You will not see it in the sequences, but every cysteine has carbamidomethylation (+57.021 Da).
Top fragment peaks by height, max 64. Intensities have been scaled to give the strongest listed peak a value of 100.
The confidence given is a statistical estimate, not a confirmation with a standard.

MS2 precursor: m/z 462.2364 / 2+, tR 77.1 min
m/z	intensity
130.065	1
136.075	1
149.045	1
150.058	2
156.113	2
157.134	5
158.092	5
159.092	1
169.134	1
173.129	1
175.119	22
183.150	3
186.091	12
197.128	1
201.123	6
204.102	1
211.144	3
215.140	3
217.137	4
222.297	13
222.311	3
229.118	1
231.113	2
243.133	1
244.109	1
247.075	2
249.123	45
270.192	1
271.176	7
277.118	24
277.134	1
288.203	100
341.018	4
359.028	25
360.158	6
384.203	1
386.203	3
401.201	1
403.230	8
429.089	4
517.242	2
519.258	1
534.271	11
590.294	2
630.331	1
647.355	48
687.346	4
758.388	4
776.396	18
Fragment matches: {"158.092": "y1-NH3", "175.119": "y1", "201.123": "int DI-CO", "215.140": "int EL-CO", "229.118": "int DI", "243.133": "int EL", "247.075": "int MD", "249.123": "a2", "270.192": "y2-H2O", "271.176": "y2-NH3", "277.118": "b2", "288.203": "y2", "360.158": "int LMD", "386.203": "y3-NH3", "403.230": "y3", "517.242": "y4-NH3", "534.271": "y4", "630.331": "y5-NH3", "647.355": "y5", "758.388": "y6-H2O", "776.396": "y6"}
Sequence: FELMDIR (0.99)
Calculated monoisotopic mass: 922.4582 Da | Matched intensity: 76% | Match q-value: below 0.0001 | Residues whose order the peaks leave open: none

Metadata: The sample was sourced from Cajanus cajan. Experimental condition: material: leaf. For digestion, trypsin was used. The experiment used Q Exactive HF as its mass spectrometer.